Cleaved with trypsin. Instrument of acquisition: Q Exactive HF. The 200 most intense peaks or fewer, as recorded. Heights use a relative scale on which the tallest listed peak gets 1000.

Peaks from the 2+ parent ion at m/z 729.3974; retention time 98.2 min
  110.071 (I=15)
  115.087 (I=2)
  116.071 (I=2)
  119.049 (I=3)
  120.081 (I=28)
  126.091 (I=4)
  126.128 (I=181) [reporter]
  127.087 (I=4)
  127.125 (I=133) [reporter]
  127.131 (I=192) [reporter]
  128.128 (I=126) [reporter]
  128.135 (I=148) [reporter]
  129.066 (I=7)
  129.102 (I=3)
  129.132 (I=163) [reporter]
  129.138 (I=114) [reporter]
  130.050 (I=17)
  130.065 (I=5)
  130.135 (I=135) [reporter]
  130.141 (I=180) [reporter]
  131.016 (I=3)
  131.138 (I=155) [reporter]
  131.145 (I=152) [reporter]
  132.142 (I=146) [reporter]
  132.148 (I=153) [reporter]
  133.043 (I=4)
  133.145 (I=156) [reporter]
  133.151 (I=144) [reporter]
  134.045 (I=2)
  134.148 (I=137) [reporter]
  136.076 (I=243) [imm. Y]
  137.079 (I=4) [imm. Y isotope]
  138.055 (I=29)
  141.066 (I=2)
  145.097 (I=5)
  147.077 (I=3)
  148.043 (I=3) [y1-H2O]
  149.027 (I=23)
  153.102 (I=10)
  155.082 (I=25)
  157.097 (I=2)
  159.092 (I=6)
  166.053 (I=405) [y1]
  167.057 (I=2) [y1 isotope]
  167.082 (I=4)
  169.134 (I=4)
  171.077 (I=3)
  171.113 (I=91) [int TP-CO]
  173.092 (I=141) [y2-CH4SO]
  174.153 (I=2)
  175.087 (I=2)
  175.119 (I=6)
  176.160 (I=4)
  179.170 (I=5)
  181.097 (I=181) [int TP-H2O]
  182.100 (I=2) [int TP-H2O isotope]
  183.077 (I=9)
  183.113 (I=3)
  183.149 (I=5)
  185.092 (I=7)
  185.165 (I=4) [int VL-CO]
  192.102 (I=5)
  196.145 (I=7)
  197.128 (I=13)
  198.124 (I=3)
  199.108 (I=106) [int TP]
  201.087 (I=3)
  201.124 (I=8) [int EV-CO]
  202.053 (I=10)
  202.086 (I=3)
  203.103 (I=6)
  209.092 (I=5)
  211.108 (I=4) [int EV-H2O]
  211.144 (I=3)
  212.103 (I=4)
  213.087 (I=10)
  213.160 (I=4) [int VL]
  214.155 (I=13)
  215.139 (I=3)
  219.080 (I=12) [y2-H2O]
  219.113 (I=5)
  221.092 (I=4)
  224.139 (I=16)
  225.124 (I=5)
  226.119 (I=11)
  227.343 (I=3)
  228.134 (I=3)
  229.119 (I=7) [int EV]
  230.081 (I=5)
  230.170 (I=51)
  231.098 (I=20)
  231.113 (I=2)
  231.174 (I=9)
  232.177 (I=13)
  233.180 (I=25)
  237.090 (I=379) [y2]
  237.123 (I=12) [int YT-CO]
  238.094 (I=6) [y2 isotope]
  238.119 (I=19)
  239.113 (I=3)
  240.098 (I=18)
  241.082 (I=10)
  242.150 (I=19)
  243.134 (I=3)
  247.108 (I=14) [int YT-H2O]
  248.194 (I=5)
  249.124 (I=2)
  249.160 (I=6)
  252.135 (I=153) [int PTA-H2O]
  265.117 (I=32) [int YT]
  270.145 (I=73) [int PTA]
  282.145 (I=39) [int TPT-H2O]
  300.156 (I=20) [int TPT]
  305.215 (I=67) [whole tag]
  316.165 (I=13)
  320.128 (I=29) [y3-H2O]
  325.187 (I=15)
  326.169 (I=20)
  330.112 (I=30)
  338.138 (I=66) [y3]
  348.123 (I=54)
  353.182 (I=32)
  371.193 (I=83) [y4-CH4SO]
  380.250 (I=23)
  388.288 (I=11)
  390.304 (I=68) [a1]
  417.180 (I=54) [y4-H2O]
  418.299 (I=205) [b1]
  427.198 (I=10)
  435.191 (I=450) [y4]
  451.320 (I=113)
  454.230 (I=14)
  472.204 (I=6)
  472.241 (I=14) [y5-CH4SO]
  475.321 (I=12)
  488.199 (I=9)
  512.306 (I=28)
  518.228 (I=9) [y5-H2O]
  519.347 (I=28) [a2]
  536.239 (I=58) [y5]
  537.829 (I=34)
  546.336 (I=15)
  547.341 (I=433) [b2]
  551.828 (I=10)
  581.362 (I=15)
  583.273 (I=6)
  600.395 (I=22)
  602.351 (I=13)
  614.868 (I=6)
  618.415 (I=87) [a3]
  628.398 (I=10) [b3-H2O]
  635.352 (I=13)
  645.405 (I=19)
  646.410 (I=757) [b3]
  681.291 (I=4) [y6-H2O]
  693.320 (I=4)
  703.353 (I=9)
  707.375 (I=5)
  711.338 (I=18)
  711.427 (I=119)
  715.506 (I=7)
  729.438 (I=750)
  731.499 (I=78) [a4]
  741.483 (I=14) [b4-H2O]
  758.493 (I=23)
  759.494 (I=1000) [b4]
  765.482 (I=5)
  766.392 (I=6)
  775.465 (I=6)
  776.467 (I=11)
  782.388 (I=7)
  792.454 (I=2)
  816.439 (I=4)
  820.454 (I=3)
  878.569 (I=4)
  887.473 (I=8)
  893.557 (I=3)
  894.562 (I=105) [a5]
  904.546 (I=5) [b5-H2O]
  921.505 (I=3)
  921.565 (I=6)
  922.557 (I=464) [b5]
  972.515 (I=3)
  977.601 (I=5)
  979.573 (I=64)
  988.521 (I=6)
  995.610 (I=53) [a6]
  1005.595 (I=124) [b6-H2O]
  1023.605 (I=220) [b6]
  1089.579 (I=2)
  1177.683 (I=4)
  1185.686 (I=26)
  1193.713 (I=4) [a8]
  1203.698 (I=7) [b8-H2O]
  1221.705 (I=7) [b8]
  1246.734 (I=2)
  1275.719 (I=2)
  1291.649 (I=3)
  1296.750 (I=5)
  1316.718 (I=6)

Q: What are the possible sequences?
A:
#1 (+304.21)-IEVLYTPTAM(+15.99) 99%